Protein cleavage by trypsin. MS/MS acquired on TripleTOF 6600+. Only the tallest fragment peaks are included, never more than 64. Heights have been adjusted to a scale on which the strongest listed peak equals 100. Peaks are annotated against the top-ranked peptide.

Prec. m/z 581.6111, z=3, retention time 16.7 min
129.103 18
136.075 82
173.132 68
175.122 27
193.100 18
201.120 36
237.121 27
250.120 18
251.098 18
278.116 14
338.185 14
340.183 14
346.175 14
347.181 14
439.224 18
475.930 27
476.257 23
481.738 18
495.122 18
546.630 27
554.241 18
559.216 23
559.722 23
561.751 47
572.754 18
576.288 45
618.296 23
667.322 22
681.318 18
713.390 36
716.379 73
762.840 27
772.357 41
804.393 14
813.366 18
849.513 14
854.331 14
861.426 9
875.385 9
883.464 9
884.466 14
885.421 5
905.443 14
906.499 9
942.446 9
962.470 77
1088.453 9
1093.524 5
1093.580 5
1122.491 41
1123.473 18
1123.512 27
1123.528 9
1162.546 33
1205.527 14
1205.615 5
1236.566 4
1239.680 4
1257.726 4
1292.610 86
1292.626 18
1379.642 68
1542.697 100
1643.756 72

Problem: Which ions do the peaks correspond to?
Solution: 175.122 -> y1 +R, 338.185 -> y2 +Y, 439.224 -> y3 +T, 576.288 -> y4 +H, 804.393 -> y6 +DL, 905.443 -> y7 +T, 962.470 -> y8 +G, 481.738 -> y8++, 1122.491 -> y9 +C[Carbamidomethyl], 561.751 -> y9++, 618.296 -> y10++ +L, 1292.610 -> y11 +G, 1379.642 -> y12 +S, 1542.697 -> y13 +Y, 1643.756 -> y14 +T, 201.120 -> b2 +VT, 681.318 -> y12-H2O++, 762.840 -> y13-H2O++, 813.366 -> y14-H2O++, 346.175 -> b3-H2O, 173.132 -> a2, 136.075 -> immonium Y

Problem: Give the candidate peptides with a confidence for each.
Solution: {"VTYSGLC[Carbamidomethyl]GTDLHTYR": "99%"}

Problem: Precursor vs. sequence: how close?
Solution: Referenced to the computed m/z of 581.6104, the error is +1.2 ppm.

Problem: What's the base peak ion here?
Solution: The peak at m/z 1542.697 is y13: the last 13 residues (YSGLCGTDLHTYR), charge 1+.

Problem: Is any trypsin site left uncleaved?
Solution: It has none.

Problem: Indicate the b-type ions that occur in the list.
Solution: b2.